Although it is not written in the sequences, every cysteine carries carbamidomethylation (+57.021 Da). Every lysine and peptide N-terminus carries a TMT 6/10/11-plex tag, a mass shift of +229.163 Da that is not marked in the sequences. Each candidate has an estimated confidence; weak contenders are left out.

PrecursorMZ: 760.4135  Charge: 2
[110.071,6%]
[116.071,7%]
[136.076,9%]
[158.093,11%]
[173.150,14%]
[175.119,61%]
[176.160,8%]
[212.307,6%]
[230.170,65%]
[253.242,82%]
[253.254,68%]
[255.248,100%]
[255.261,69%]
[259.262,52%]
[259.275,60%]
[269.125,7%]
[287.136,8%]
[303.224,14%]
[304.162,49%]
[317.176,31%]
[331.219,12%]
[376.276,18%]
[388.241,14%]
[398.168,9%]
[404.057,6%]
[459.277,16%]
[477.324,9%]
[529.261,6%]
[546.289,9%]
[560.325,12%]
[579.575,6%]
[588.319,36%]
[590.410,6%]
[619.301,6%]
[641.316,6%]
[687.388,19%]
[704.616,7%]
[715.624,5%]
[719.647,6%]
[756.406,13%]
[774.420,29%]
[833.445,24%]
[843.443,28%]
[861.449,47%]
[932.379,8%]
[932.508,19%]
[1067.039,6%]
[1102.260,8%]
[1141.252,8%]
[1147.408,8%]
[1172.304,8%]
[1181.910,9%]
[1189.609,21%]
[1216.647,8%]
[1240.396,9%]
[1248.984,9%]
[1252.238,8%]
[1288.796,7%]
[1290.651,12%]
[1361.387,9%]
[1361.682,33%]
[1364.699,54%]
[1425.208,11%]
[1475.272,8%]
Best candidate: TGAEVSSILEER [confident]
Mods: only the fixed ones | Elemental formula: C61[13C]4H111N16[15N]O24 | Calculated monoisotopic mass: 1518.8092 Da | Precursor error: +2.1 ppm | Share of listed intensity explained: 38% | Bonds covered: 10 of 11 | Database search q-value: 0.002 | Protein: ATP synthase subunit alpha (MGAL_10B056553, A0A8B6CRC1) | Residues: 45-56 | Measured neutral mass: 1518.812 Da | Termini: one end was not made by the enzyme | Residues whose order the peaks leave open: L9-E10
Peak annotations: 158.093 -> y(1)-NH3 | 175.119 -> y(1) | 230.170 -> whole tag | 287.136 -> y(2)-NH3 | 303.224 -> a(1) | 304.162 -> y(2) | 331.219 -> b(1) | 388.241 -> b(2) | 459.277 -> b(3) | 529.261 -> y(4)-NH3 | 546.289 -> y(4) | 560.325 -> a(4) | 588.319 -> b(4) | 687.388 -> b(5) | 756.406 -> b(6)-H2O | 774.420 -> b(6) | 833.445 -> y(7) | 843.443 -> b(7)-H2O | 861.449 -> b(7) | 932.508 -> y(8) | 1189.609 -> y(11)

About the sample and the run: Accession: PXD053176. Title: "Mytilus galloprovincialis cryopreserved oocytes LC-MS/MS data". The specimen is from Mytilus galloprovincialis. Conditions of this sample: material: oocytes; multiplexed conditions: seawater control, DMSO 1.5 M, ethylene glycol 1.5 M, each cryoprotectant with flash freezing or monitored slow freezing; fraction: 2. Protein digestion was performed with trypsin. Mass spectrometer: LTQ Orbitrap Elite.